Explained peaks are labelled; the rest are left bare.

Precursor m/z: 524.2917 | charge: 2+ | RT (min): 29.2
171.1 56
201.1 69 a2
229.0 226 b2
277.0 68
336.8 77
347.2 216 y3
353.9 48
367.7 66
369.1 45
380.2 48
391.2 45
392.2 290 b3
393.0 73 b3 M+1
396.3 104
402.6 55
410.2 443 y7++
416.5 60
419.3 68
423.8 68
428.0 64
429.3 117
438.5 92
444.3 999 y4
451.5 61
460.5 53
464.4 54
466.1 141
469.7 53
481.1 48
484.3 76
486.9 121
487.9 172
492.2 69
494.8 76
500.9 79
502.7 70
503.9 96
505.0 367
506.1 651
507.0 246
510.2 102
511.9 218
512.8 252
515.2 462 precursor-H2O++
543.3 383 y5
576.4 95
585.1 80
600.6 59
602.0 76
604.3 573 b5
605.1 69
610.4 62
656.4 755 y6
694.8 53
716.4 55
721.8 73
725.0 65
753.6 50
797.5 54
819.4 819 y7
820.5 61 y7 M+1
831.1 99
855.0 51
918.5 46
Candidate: DLYLVPAEK - secure
Mods: none; Formula: C49H78N10O15; Monoisotopic mass: 1046.5648 Da; Mass error: +3.8 ppm; From protein: Eukaryotic translation initiation factor 3 subunit A (Tb07.2F2.320, Q57VK2)

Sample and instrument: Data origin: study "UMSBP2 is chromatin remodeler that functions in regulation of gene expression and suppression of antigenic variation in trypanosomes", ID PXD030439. Organism(s): Trypanosoma brucei. The study examines whether the Trypanosoma brucei zinc-finger protein UMSBP2 acts as a chromatin remodeler. Proteins binding UMSBP2 were captured from cell lysate on an affinity column carrying UMSBP2, eluted with high salt, separated by SDS-PAGE, and gel bands were identified by LC-MS/MS. The sample: material: cell lysate; treatment: affinity pull-down with TbUMSBP2 bait; extract: high-salt eluate, SDS-PAGE gel band, tryptic digest. The protease used was trypsin. Fragmentation by CID; spectra measured on LTQ Orbitrap. Low-resolution MS/MS; allow 0.5 m/z on fragment masses.